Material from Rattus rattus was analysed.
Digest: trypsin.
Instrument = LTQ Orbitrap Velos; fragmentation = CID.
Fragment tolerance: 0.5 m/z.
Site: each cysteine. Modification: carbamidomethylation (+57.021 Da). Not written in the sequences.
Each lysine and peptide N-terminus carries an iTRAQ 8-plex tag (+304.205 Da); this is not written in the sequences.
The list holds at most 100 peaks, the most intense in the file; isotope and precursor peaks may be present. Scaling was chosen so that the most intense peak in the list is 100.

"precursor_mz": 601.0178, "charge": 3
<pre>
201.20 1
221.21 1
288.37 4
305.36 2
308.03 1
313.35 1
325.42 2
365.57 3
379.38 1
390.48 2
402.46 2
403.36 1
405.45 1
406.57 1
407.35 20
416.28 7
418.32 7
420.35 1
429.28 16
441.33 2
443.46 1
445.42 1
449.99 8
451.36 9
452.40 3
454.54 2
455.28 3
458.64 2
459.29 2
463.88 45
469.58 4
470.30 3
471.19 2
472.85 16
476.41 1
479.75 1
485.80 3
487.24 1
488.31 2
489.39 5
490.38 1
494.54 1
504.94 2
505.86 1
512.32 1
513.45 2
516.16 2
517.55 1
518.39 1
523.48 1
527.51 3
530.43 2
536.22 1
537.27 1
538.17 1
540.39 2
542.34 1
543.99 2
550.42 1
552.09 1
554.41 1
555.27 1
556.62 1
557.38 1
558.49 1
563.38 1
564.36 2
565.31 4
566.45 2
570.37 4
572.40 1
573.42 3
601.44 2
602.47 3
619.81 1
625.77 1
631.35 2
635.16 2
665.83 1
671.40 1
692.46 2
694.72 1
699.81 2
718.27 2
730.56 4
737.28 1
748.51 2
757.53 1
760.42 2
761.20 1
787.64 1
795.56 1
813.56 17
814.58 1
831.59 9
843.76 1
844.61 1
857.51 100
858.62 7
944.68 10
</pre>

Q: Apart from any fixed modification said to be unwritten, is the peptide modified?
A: Nope.

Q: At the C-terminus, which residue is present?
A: Arginine (R)

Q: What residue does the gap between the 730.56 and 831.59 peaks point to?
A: Between the peaks lies a gap of 101.03, matching threonine (T), for which the residue mass is 101.05.

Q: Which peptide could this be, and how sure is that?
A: {"LALQTIPEDLDLR": "99%"}

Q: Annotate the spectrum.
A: y2 288.37 | b1 418.32 | y7 2+ 429.28 | b6-H2O 2+ 463.88 | b6 2+ 472.85 | y8 2+ 485.80 | b2 489.39 | b2 13C 490.38 | y9-H2O 2+ 527.51 | y5 631.35 | b4 730.56 | b5-H2O 813.56 | b5-H2O 13C 814.58 | b5 831.59 | y7 857.51 | y7 13C 858.62 | b6 944.68